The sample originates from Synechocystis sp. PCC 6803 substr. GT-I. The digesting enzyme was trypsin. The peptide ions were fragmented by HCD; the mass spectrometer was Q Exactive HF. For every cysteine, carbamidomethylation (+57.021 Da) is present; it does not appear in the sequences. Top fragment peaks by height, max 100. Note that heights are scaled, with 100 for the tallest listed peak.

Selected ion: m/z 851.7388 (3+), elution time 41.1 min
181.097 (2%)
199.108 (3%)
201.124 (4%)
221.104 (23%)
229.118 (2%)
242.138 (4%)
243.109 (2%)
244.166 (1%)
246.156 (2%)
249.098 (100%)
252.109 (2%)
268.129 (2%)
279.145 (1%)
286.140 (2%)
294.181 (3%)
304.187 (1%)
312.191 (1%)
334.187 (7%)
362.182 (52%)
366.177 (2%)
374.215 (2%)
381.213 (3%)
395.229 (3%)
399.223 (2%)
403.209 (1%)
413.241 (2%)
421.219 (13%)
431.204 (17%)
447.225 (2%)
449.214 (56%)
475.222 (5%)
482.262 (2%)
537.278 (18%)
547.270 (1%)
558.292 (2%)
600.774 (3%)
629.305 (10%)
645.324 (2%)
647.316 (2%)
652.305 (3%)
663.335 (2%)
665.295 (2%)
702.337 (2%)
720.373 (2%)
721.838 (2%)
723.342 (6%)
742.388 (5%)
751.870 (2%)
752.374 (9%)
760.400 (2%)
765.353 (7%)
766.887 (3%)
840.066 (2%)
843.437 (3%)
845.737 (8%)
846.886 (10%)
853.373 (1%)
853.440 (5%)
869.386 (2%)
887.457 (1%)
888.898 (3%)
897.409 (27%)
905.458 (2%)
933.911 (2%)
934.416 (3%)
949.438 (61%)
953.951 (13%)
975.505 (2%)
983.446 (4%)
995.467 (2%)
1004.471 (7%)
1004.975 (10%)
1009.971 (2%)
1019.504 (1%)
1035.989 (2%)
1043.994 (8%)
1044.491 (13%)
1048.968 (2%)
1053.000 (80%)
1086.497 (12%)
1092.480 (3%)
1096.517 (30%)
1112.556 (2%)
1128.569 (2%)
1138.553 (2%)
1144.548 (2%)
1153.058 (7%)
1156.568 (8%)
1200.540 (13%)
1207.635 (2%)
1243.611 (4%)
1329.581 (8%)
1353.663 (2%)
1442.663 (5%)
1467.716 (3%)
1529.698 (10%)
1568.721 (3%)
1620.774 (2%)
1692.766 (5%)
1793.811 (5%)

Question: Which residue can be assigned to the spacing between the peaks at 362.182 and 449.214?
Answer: The gap amounts to 87.032; the matching residue is serine (S) at residue mass 87.032.

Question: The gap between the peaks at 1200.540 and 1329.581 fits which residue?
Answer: It works out to 129.041, which fits glutamate (E) (residue mass 129.043).

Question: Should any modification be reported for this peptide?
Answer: Yep: cyclisation to pyroglutamate on the N-terminus.

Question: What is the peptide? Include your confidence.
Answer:
1. (pyro)-QHLSPTITYSLENHPEADYQAR	0.99

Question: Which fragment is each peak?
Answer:
- internal PT-H2O, 181.097
- internal PT, 199.108
- internal LS, 201.124
- a2, 221.104
- y2, 246.156
- b2, 249.098
- internal NH, 252.109
- internal SPT-H2O, 268.129
- internal SPT, 286.140
- internal PTI-H2O, 294.181
- internal PTI, 312.191
- a3, 334.187
- b3, 362.182
- y3, 374.215
- internal LSPT, 399.223
- internal PTIT, 413.241
- a4, 421.219
- b4-H2O, 431.204
- b4, 449.214
- y8++, 475.222
- y4, 537.278
- b10-H2O++, 547.270
- y10++, 600.774
- b6-H2O, 629.305
- b6, 647.316
- y5, 652.305
- internal PTITYS, 663.335
- y11++, 665.295
- y12++, 721.838
- y6, 723.342
- b7-H2O, 742.388
- b7, 760.400
- y13++, 765.353
- b8-H2O, 843.437
- p-H2O+++, 845.737
- y14++, 846.886
- y15-NH3++, 888.898
- y15++, 897.409
- y8, 949.438
- y16++, 953.951
- y17-H2O++, 995.467
- y17++, 1004.471
- y17++ isotope, 1004.975
- y18-H2O++, 1043.994
- y18-NH3++, 1044.491
- y18++, 1053.000
- y9, 1086.497
- y19++, 1096.517
- y20-NH3++, 1144.548
- y20++, 1153.058
- y10, 1200.540
- y11, 1329.581
- b12, 1353.663
- y12, 1442.663
- b13, 1467.716
- y13, 1529.698
- y14, 1692.766
- y15, 1793.811

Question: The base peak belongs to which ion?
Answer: For m/z 249.098, the assignment is b2: the first 2 residues (QH), charge 1+.

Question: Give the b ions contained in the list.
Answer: b2, b3, b4, b6, b7, b12 and b13.

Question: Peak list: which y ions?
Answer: y2, y3, y4, y5, y6, y8, y9, y10, y11, y12, y13, y14, y15, y16, y17, y18, y19 and y20.